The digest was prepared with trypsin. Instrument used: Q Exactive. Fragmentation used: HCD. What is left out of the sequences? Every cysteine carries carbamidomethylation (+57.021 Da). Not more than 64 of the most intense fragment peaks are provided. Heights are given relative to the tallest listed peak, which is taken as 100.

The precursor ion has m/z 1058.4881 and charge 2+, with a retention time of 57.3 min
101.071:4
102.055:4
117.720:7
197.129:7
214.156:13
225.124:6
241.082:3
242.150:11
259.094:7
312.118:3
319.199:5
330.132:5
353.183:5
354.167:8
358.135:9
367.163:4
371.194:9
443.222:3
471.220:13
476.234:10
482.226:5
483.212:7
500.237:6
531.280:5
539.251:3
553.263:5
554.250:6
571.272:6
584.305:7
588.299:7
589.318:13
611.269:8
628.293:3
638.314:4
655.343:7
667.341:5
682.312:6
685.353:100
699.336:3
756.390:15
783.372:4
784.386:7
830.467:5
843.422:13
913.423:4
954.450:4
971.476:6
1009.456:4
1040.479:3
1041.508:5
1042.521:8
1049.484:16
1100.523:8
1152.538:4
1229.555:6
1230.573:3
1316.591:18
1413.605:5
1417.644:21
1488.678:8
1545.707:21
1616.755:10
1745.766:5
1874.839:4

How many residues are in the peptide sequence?
The peptide is 21 residues long.

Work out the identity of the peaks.
101.071 → a1
102.055 → imm E
214.156 → a2
225.124 → b2-NH3
241.082 → int EE-H2O
242.150 → b2
259.094 → int EE
312.118 → int EEA-H2O
319.199 → y3
330.132 → int EEA
353.183 → b3-H2O
354.167 → b3-NH3
367.163 → int PGPD
371.194 → b3
482.226 → b4-H2O
483.212 → b4-NH3
500.237 → b4
531.280 → y5
539.251 → int PGPDAT
553.263 → b5-H2O
554.250 → b5-NH3
571.272 → b5
588.299 → y6
611.269 → b6-NH3
628.293 → b6
667.341 → y7-H2O
682.312 → b7-NH3
685.353 → y7
699.336 → b7
756.390 → y8
843.422 → y9
954.450 → y10-NH3
971.476 → y10
1049.484 → p-H2O 2+
1100.523 → y11
1229.555 → y12
1316.591 → y13
1413.605 → b14-H2O
1417.644 → y14
1488.678 → y15
1545.707 → y16
1616.755 → y17
1745.766 → y18
1874.839 → y19

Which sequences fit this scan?
QLEEAGATSEEQSAPGPDATK (prob. 0.99)

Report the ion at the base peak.
It is y7 at m/z 685.353: the last 7 residues (PGPDATK), charge 1+.

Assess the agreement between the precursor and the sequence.
We calculate m/z 1058.4875, so the error is +0.6 ppm.

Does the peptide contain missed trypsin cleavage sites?
No.

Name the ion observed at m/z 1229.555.
m/z 1229.555: y12, the last 12 residues (EEQSAPGPDATK), charge 1+.